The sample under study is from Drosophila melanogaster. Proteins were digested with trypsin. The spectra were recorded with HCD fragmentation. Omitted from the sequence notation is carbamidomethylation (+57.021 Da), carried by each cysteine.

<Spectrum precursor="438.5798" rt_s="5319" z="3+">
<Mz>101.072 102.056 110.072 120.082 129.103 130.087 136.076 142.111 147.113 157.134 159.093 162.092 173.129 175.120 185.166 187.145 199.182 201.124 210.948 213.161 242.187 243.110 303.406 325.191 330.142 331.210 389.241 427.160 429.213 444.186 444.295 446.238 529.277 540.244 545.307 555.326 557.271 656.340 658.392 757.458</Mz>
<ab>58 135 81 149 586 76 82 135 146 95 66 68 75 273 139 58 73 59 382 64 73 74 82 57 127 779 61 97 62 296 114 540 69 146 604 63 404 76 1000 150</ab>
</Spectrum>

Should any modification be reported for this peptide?
No reportable modification.

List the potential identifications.
1. NSQNIVLVDGVR (confidence 0.99)

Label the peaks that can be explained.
[(175.120, "y1"), (331.210, "y3"), (446.238, "y4"), (545.307, "y5"), (658.392, "y6"), (757.458, "y7"), (330.142, "b3"), (444.186, "b4"), (557.271, "b5"), (656.340, "b6"), (429.213, "y4-NH3"), (427.160, "b4-NH3"), (540.244, "b5-NH3"), (529.277, "a5"), (185.166, "internal-IV-CO"), (213.161, "internal-IV"), (243.110, "internal-QN"), (101.072, "Imm-Q")]